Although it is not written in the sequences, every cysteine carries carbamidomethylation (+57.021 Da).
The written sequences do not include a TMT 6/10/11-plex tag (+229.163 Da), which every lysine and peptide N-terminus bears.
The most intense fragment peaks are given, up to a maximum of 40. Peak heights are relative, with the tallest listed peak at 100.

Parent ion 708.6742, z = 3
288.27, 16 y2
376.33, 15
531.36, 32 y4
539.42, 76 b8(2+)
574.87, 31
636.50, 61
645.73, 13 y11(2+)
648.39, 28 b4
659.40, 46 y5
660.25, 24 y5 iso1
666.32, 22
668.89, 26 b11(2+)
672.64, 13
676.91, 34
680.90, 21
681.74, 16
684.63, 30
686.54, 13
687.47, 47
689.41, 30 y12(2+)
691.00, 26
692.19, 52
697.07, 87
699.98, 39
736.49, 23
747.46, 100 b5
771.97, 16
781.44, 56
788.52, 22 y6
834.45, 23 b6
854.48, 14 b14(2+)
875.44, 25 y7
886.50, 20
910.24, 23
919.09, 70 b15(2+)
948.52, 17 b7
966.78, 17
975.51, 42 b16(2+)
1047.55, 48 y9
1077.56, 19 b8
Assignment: AM(+15.99)SLVSNEGDSEQNEIR (very high)
Elemental formula: C82[13C]4H143N24[15N]O35S; Precursor error: +0.2 ppm; Protein: Inositol 1,4,5-trisphosphate-gated calcium channel ITPR2 (ITPR2, Q14571); Residues: 2631-2647; Species: Homo sapiens; Neutral mass: 2123.001 Da

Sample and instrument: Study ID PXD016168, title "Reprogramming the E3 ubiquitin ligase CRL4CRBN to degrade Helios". In terms of species, the sample is from Homo sapiens. Protease for the digest: trypsin. Fragmentation by CID; spectra measured on Orbitrap Fusion Lumos. Fragments were measured at unit resolution, so match them within 0.5 m/z.